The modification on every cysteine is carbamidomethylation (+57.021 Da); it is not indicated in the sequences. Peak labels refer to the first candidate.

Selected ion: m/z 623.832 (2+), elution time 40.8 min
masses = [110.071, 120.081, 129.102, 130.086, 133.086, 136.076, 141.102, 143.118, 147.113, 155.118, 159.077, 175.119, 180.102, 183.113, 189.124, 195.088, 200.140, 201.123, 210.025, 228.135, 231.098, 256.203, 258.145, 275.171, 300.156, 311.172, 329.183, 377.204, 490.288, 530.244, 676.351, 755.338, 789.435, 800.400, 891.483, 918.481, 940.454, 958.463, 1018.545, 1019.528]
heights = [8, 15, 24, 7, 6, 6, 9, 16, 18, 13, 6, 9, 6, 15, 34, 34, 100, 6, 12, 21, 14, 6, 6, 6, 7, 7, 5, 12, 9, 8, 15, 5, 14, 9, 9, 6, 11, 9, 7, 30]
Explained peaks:
y1 147.113
y3 377.204
y4 490.288
y6 676.351
y7 789.435
y8 918.481
y9 1019.528
b2 228.135
b3 329.183
y1-H2O 129.102
y1-NH3 130.086
y2-H2O 258.145
b3-H2O 311.172
a2 200.140
TE internal 231.098
IAD internal 300.156
Top candidate: NITEIADLTQ[Deamidated]K (0.99)
Modifications: deamidation on Q10 | Molecular formula: C53H91N13O21 | Share of listed intensity explained: 52% | Backbone bonds with an ion: 7 of 10 | Species: Homo sapiens | Observed mass: 1245.649 Da

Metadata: The sample analysed here came from Homo sapiens. Sample conditions: clinical group: histologically normal; time: adult; material: heart; extract: SDS-PAGE gel protein fractionation; method: gel fractionation, LTQ Orbitrap Velos; fraction: 10. Proteins were subjected to digestion with trypsin. Fragment ions were generated by HCD.